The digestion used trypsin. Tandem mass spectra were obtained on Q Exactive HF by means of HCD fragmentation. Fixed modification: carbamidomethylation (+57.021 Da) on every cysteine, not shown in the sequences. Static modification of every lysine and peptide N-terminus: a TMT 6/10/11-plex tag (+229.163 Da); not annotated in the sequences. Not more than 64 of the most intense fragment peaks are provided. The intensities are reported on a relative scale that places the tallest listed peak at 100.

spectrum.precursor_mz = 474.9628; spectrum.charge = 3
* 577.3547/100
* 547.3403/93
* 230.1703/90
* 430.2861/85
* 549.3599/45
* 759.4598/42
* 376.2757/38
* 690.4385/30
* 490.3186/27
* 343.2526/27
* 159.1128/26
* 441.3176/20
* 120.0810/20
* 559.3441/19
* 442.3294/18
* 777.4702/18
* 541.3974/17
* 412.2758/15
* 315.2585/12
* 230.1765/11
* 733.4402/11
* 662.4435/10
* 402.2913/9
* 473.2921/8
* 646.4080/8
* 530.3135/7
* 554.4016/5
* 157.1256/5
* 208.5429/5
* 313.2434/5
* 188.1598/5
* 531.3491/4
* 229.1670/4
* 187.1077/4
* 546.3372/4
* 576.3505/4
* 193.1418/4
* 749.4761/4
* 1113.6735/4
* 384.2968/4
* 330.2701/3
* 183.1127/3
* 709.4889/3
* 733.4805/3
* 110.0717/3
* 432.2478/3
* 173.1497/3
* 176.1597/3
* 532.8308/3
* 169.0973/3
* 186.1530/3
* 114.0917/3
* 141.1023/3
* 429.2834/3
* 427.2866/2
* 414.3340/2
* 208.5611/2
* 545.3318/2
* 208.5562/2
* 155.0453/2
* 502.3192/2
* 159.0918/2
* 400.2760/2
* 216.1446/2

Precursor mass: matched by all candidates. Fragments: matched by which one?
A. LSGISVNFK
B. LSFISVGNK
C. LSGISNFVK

The answer is LSFISVGNK, option B. The counts of b and y ions that match are 3 for A, 10 for B and 3 for C.

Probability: 99%
Ion assignments: b3 = 577.3547 | y3 = 547.3403 | tag ion = 230.1703 | b2 = 430.2861 | a3 = 549.3599 | b5-H2O = 759.4598 | y1 = 376.2757 | b4 = 690.4385 | y2 = 490.3186 | b1 = 343.2526 | internal SV-CO = 159.1128 | immonium F = 120.0810 | b3-H2O = 559.3441 | b5 = 777.4702 | b2-H2O = 412.2758 | a1 = 315.2585 | y5 = 733.4402 | a4 = 662.4435 | a2 = 402.2913 | y2-NH3 = 473.2921 | y4 = 646.4080 | y3-NH3 = 530.3135 | internal SV = 187.1077 | a5 = 749.4761 | internal SV-H2O = 169.0973